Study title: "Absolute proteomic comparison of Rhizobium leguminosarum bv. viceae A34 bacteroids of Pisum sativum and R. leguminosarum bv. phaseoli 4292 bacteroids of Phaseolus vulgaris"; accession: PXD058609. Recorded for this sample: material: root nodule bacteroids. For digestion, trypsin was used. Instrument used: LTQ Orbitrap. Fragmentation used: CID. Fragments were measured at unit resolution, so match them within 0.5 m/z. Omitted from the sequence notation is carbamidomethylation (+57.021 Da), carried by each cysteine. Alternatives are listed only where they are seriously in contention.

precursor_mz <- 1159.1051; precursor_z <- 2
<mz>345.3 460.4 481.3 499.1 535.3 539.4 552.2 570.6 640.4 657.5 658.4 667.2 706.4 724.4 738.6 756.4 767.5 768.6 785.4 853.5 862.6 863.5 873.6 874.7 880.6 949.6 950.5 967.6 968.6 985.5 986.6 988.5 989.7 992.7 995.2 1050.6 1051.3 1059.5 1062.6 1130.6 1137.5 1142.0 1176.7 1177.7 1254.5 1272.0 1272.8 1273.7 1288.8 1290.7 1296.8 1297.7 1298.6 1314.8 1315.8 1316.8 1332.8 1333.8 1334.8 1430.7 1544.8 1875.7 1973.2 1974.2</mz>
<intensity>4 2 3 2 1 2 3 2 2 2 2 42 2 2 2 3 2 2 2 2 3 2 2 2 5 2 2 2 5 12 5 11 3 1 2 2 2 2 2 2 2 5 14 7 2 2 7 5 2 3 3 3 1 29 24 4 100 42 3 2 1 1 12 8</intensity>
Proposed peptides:
1. SLQGLAWNDPIIETYRDAVR - very high, 99%
Precursor mass error: +4.1 ppm; Matched intensity: 65%; Bonds covered: 7 of 19; Species: Rhizobium leguminosarum; Observed mass: 2316.196 Da
Ion assignments: 345.3 = y3 | 460.4 = y4 | 481.3 = b5-18 | 667.2 = y11^2 | 724.4 = y12^2 | 738.6 = b7-18 | 756.4 = b7 | 862.6 = y7-18 | 874.7 = y14^2 | 880.6 = y7 | 967.6 = b9-18 | 968.6 = b9-17 | 985.5 = b9 | 986.6 = b9 iso1 | 1290.7 = b12-18 | 1314.8 = y11-18 | 1332.8 = y11 | 1333.8 = y11 iso1 | 1973.2 = b17 | 1974.2 = b17 iso1